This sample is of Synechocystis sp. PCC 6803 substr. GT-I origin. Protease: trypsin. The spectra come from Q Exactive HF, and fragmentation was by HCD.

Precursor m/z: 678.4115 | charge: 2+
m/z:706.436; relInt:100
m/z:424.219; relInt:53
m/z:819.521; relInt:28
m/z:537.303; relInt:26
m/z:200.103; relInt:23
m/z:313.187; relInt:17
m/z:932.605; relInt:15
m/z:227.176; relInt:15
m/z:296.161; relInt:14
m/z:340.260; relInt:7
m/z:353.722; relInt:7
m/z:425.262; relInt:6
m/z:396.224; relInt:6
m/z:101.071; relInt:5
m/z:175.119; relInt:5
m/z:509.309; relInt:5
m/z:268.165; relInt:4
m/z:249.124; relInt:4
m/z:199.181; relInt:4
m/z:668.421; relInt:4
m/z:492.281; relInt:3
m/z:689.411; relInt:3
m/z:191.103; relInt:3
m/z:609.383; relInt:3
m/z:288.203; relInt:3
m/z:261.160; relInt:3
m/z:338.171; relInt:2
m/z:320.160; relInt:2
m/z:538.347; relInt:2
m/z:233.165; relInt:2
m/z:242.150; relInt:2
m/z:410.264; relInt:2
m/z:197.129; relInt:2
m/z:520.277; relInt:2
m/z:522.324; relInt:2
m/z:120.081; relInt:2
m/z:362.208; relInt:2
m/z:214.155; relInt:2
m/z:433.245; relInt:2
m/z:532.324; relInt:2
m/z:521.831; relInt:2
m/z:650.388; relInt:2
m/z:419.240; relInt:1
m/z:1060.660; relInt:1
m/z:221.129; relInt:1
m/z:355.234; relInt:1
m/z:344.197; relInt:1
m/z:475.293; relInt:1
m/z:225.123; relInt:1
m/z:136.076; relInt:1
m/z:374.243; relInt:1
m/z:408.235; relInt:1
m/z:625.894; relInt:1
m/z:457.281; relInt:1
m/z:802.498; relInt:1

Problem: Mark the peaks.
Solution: 706.436 y6; 424.219 b4; 819.521 y7; 537.303 b5; 200.103 AQ internal; 313.187 IAQ internal; 932.605 y8; 227.176 LL internal; 296.161 b3; 353.722 y6++; 425.262 y3; 396.224 a4; 101.071 immonium Q; 175.119 y1; 509.309 a5; 268.165 a3; 199.181 LL-CO internal; 689.411 y6-NH3; 609.383 y5; 288.203 y2; 538.347 y4; 242.150 QL internal; 410.264 y7++; 197.129 a2; 520.277 b5-NH3; 522.324 y9-NH3++; 214.155 QL-CO internal; 532.324 PAIHI internal; 650.388 b6; 419.240 PAIH internal; 1060.660 y9; 355.234 QLL internal; 225.123 b2; 408.235 y3-NH3; 802.498 y7-NH3

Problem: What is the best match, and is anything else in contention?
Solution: (-17.03)-QIAQLLPAIHIR
Confidence: firm, 99%

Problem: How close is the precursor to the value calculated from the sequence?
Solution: Taking 678.4115 as the calculated m/z, the error equals 0.0 ppm.

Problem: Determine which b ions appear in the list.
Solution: b2, b3, b4, b5 and b6.